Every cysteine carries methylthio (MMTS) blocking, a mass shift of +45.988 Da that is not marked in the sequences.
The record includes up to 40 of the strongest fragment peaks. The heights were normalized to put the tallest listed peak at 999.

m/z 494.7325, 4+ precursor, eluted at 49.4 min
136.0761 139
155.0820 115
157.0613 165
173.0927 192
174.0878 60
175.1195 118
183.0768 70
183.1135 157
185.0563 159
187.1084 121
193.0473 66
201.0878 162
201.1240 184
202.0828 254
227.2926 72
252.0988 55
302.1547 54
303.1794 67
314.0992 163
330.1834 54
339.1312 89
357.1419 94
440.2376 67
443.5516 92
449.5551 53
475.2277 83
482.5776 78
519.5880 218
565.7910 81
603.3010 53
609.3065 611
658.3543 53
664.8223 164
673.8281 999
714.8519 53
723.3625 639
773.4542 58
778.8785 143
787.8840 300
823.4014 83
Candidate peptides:
1) SNEAEVESLREEYHQR: very strong
Matched intensity: 79%
Measured neutral mass: 1974.901 Da
Annotation:
136.0761 139 imm. Y
155.0820 115 ?
157.0613 165 ?
173.0927 192 int EA-CO
174.0878 60 a2
175.1195 118 y1
183.0768 70 int EA-H2O
183.1135 157 int SL-H2O
185.0563 159 b2-NH3
187.1084 121 ?
193.0473 66 ?
201.0878 162 int EA
201.1240 184 int SL
202.0828 254 b2
227.2926 72 ?
252.0988 55 ?
302.1547 54 y4 2+
303.1794 67 y2
314.0992 163 b3-NH3
330.1834 54 ?
339.1312 89 ?
357.1419 94 ?
440.2376 67 y3
443.5516 92 ?
449.5551 53 y10 3+
475.2277 83 ?
482.5776 78 y11 3+
519.5880 218 ?
565.7910 81 y8 2+
603.3010 53 y4
609.3065 611 y9 2+
658.3543 53 ?
664.8223 164 y10-H2O 2+
673.8281 999 y10 2+
714.8519 53 y11-NH3 2+
723.3625 639 y11 2+
773.4542 58 ?
778.8785 143 y12-H2O 2+
787.8840 300 y12 2+
823.4014 83 y13 2+

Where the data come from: Source organism: Arabidopsis thaliana. Sample conditions: strain: Col-0; material: seedlings, 7-day-old; extract: streptavidin pull-down of biotinylated proteins, on-bead trypsin digest. Protease for the digest: trypsin. The peptide ions were fragmented by HCD; the mass spectrometer was Orbitrap Exploris 480.